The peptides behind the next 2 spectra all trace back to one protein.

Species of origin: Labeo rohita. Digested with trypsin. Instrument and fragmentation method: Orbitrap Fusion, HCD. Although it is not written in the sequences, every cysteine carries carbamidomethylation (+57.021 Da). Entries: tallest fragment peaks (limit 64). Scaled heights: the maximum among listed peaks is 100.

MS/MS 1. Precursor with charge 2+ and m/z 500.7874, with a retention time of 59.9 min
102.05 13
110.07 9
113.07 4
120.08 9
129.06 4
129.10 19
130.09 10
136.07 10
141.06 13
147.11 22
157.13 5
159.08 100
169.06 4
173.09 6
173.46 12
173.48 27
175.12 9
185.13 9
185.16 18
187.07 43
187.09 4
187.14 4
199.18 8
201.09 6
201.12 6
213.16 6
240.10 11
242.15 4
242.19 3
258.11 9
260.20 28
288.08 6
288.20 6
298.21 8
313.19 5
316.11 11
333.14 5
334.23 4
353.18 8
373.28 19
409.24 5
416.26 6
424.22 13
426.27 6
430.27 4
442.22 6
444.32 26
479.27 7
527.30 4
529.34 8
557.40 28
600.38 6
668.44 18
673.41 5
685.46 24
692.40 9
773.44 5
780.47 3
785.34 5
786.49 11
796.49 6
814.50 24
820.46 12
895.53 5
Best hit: DAEQIALLK, 0.99
Peak annotations: 159.08 [a2+]; 187.07 [b2+]; 557.40 [y5+]; 260.20 [y2+]; 444.32 [y4+]; 814.50 [y7+]; 685.46 [y6+]; 147.11 [y1+]; 373.28 [y3+]; 129.10 [y1-H2O+]; 668.44 [y6-NH3+]; 102.05 [imm(E)]; 316.11 [b3+]; 240.10 [internal-EQ-H2O]; 130.09 [y1-NH3+]; 185.13 [internal-IA]; 258.11 [internal-EQ]; 298.21 [internal-IAL]; 796.49 [y7-H2O+]; 442.22 [internal-AEQI]; 173.09 [internal-AE-CO]; 201.09 [internal-AE]; 313.19 [internal-QIA]; 157.13 [internal-IA-CO]; 242.15 [internal-QI]; 169.06 [b2-H2O+]; 242.19 [y2-H2O+]
Probably mixed in: DGDLAVALAR (2+), giving 175.12 [y1+]; 288.08 [b3+]; 430.27 [y4+]; 529.34 [y5+]; 600.38 [y6+]

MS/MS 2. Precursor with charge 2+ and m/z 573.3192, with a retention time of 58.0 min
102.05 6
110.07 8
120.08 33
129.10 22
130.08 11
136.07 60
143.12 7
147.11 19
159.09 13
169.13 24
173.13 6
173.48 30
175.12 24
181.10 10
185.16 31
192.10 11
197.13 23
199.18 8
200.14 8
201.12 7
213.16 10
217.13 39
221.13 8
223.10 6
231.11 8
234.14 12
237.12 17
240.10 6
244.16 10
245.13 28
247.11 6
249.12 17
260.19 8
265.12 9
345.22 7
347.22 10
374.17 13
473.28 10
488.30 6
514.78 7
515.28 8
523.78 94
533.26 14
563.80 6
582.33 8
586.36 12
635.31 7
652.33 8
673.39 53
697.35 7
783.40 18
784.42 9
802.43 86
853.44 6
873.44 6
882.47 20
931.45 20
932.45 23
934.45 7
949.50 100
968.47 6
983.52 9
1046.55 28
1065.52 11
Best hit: VPFESLQAVR, 0.99
Peak annotations: 949.50 [y8+]; 523.78 [y9++]; 802.43 [y7+]; 673.39 [y6+]; 217.13 [internal-PF-CO]; 120.08 [imm(F)]; 1046.55 [y9+]; 245.13 [internal-PF]; 169.13 [a2+]; 175.12 [y1+]; 197.13 [b2+]; 783.40 [b7-H2O+]; 374.17 [internal-PFE]; 586.36 [y5+]; 473.28 [y4+]; 515.28 [y9-H2O++ isotope]; 345.22 [y3+]; 201.12 [internal-SL]; 514.78 [y9-H2O++]; 102.05 [imm(E)]; 173.13 [internal-SL-CO]

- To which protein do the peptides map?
  Carboxypeptidase A1 (ROHU_007428, A0A498NWE3).

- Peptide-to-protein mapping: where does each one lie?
  DAEQIALLK (32-40), VPFESLQAVR (66-75).

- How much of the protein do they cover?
  Coverage = 19/417 residues = 5%.